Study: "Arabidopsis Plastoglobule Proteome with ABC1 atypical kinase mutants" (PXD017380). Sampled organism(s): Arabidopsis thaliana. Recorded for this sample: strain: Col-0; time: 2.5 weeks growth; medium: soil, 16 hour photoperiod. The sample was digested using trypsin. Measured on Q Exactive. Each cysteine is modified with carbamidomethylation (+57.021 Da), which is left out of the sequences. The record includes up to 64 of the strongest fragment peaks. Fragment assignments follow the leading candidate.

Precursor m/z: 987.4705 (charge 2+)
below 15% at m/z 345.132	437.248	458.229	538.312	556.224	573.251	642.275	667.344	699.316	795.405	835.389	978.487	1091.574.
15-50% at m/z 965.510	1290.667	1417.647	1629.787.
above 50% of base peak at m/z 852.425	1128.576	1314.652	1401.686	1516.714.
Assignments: y3 +YVR = 437.25, y5 +ET = 667.34, y6 +Q = 795.41, y7 +G = 852.43, y8 +L = 965.51, y9 +Y = 1128.58, y10 +W = 1314.65, y11 +S = 1401.69, y12 +D = 1516.71, y13 +L = 1629.79, b4 = 458.23, b5 +D = 573.25, y7-NH3 = 835.39, b5-NH3 = 556.22, b6-H2O = 642.28
Peptide candidates:
#1 TENLDSWYLGQETYVR, high, 99%
Elemental formula: C88H128N22O30
Precursor error: +5.0 ppm
Matched intensity: 85%
Cleavages seen: 10 of 15
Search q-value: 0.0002